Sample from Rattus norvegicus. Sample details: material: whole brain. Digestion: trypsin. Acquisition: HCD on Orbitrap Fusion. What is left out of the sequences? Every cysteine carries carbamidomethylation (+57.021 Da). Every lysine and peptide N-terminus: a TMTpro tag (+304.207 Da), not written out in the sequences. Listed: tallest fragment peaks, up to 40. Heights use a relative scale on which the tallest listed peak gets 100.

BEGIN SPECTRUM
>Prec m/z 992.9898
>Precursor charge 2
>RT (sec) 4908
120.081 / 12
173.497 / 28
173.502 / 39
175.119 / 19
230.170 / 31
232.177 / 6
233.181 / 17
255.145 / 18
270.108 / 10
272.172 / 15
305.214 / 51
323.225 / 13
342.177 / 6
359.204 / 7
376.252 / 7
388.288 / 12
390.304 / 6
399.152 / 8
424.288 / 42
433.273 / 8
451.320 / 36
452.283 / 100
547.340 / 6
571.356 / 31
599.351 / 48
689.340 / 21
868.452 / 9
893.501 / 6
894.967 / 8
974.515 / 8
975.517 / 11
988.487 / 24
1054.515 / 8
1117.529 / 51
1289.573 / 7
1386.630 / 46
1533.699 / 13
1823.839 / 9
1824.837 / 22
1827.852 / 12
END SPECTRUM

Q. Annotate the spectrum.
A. 175.119 = y1 +R, 272.172 = y2 +P, 359.204 = y3 +S, 689.340 = y6 +AVC, 988.487 = y9 +GLE, 1117.529 = y10 +E, 1289.573 = y12 +GD, 1386.630 = y13 +P, 1533.699 = y14 +F, 452.283 = b1 +F, 599.351 = b2 +F, 868.452 = b5 +PGD, 1054.515 = b7 +EG, 255.145 = y2-17, 342.177 = y3-17, 424.288 = a1, 571.356 = a2, 270.108 = internal-PGD, 399.152 = internal-PGDE, 120.081 = imm(F), 305.214 = whole tag

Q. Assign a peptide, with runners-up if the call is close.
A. FFPGDEGLEAVCSPR
Probability: 99%
Not ruled out: n/a

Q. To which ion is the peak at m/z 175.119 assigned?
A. The signal at m/z 175.119 is annotated y1: the last residue (R), charge 1+.

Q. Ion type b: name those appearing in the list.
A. b1, b2, b5 and b7.

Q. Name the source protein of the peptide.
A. Ribosomal protein S6 kinase delta-1 (Rps6kc1, A0A0G2KB60), residues 566 to 580.